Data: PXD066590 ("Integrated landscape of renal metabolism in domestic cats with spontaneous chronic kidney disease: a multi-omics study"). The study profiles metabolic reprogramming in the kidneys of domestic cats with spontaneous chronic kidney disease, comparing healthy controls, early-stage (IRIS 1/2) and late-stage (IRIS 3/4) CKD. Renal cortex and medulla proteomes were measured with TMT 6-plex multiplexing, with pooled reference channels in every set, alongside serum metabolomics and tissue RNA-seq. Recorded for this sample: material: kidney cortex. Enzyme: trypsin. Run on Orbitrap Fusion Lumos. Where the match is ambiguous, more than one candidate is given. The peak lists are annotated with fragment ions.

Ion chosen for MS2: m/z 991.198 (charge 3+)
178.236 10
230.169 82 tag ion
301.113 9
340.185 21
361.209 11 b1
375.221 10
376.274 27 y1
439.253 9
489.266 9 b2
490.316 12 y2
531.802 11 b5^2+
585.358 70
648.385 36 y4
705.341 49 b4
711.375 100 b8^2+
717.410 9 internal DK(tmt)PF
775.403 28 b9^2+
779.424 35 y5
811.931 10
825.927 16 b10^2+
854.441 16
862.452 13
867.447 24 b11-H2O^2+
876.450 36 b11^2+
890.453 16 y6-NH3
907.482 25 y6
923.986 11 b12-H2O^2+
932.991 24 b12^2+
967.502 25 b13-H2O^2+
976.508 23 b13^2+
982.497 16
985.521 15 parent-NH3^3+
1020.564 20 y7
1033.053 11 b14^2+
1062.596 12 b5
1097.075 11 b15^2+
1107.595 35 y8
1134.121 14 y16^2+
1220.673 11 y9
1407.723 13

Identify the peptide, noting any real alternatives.
(tmt)-MQTDK(tmt)PFDQTTISLQMGTNK(tmt) (0.99)

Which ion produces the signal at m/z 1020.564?
At m/z 1020.564 the ion is y7, which denotes the last 7 residues (LQMGTNK), charge 1+.

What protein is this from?
Calponin (CNN3, A0ABI7Y7Y3), residues 256 to 275.